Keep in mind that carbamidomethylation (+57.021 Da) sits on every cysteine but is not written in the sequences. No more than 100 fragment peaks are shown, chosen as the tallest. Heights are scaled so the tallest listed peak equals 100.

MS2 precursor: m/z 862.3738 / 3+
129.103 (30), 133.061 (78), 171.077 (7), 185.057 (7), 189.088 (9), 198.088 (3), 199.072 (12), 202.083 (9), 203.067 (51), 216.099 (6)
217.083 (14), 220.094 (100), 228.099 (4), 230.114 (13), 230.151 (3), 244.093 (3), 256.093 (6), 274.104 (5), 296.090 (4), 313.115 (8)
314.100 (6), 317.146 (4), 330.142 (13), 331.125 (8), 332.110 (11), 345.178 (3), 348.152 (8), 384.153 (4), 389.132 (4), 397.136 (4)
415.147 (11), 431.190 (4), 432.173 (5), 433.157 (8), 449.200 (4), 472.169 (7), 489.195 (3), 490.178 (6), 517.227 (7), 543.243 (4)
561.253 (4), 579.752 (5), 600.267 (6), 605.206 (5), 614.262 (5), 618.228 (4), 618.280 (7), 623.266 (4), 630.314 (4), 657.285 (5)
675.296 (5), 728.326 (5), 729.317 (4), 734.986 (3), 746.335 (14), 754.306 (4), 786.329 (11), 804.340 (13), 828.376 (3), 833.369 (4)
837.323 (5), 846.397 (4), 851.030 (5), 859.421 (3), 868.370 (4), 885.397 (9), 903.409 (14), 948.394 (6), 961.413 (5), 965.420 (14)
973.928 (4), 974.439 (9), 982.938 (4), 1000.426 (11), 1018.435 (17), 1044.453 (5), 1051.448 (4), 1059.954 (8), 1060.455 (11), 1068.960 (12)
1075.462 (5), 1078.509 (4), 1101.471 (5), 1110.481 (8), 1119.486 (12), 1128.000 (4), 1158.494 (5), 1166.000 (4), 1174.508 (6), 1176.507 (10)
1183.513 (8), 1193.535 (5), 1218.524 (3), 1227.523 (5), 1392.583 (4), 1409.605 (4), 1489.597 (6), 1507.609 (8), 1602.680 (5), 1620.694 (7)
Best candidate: ESDTKNEVN(deam)GTSEDIKSEGDTQSN
Confidence in the match: 0.99
Theoretical neutral mass: 2584.0896 Da | Precursor error: +3.8 ppm | Explained intensity: 76% | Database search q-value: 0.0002 | Protein: Luc7-like protein 3 (LUC7L3, O95232) | Position in protein: 409-432 | Neutral mass: 2584.100 Da
Assigned peaks: y2 220.094, y1 133.061, y2-NH3 203.067, b9 1018.435, b8 903.409, y9 965.420, b2 217.083, b7 804.340, y3-H2O 330.142, TQ internal 230.114, b20(2+) 1068.960, b21(2+) 1119.486, b2-H2O 199.072, b4-H2O 415.147, b9-H2O 1000.426, b7-H2O 786.329, b20-NH3(2+) 1060.455, b3 332.110, b11 1176.507, a2 189.088, b8-H2O 885.397, y2-H2O 202.083, b22(2+) 1183.513, y3 348.152, b4 433.157, b14 1507.609, b21-H2O(2+) 1110.481, y3-NH3 331.125, b20-H2O(2+) 1059.954, b15 1620.694, b3-H2O 314.100, b14-H2O 1489.597, N(deam)GT-H2O internal 256.093, b22-H2O(2+) 1174.508, QS internal 216.099, y9-NH3 948.394, b6 675.296, b11-H2O(2+) 579.752, y11 1193.535, y8 837.323, b11-H2O 1158.494, b10 1075.462, N(deam)GT internal 274.104, y4-NH3 432.173, b15-H2O 1602.680, b6-H2O 657.285, b5 561.253, y4 449.200, b18(2+) 982.938, y10 1078.509, SEGD internal 389.132, b5-H2O 543.243, b12-H2O(2+) 623.266, y4-H2O 431.190, b14(2+) 754.306, b18-H2O(2+) 973.928, y13 1409.605, TQS internal 317.146, b13 1392.583, DTK internal 345.178, b23-NH3(2+) 1218.524, QS-H2O internal 198.088, TK internal 230.151, NE internal 244.093

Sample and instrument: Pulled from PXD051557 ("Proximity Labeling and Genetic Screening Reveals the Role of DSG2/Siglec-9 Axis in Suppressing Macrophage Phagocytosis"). Sampled organism(s): Homo sapiens. The sample: strain: A375 melanoma cell line; material: cells; extract: streptavidin enrichment of biotinylated proteins. Cleavage enzyme: trypsin. Spectra were recorded on Q Exactive using HCD fragmentation.